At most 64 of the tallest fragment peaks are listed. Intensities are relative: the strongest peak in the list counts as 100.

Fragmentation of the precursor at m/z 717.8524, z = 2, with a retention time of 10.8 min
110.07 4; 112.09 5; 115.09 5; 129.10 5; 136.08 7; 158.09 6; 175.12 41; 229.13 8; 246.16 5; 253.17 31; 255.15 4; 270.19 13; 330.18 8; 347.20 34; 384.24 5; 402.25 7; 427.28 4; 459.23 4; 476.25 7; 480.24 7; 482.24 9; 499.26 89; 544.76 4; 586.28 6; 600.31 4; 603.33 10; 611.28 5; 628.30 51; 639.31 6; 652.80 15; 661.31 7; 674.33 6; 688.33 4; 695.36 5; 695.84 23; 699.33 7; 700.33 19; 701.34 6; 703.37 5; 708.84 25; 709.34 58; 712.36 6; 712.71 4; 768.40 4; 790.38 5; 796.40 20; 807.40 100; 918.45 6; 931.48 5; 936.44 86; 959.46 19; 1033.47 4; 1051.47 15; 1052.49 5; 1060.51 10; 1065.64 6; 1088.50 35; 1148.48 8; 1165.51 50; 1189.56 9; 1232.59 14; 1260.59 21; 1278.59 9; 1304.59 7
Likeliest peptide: IRNDEPAYETAR (99%)
PTMs: none; Theoretical neutral mass: 1433.6899 Da; Precursor mass error: +0.2 ppm; Intensity explained: 83%; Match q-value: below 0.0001; From protein: AMP nucleosidase (Amuc_1504, B2UL52); Species: Akkermansia muciniphila; Precursor neutral mass: 1433.690 Da; Order taken from the database: P6-A7
Ions assigned: y7 (807.40) | b4 (499.26) | y8 (936.44) | p-NH3²⁺ (709.34) | b5 (628.30) | y10 (1165.51) | y1 (175.12) | b9 (1088.50) | y3 (347.20) | b2-NH3 (253.17) | p-H2O²⁺ (708.84) | b11 (1260.59) | b7 (796.40) | b8 (959.46) | y11-NH3²⁺ (652.80) | y9 (1051.47) | a11 (1232.59) | b2 (270.19) | a9 (1060.51) | b4-NH3 (482.24) | y3-NH3 (330.18) | y2-NH3 (229.13) | y10-NH3 (1148.48) | Y immonium (136.08) | y4 (476.25) | y11-NH3 (1304.59) | y11²⁺ (661.31) | b8²⁺ (480.24) | y5 (639.31) | y1-NH3 (158.09) | b10-H2O²⁺ (586.28) | b5-NH3 (611.28) | R-NH3 immonium (112.09) | b3 (384.24) | y2 (246.16) | y7-NH3 (790.38) | a5 (600.31) | a7 (768.40) | b9²⁺ (544.76)

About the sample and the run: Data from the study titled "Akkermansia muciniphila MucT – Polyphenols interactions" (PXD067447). Source species: Akkermansia muciniphila ATCC BAA-835. Recorded for this sample: strain: MucT (ATCC BAA-835); material: cells; medium: basal medium; treatment: vehicle control; time: 12 h. The proteins were cleaved with trypsin. MS2 spectra: HCD, acquired on Orbitrap Exploris 480.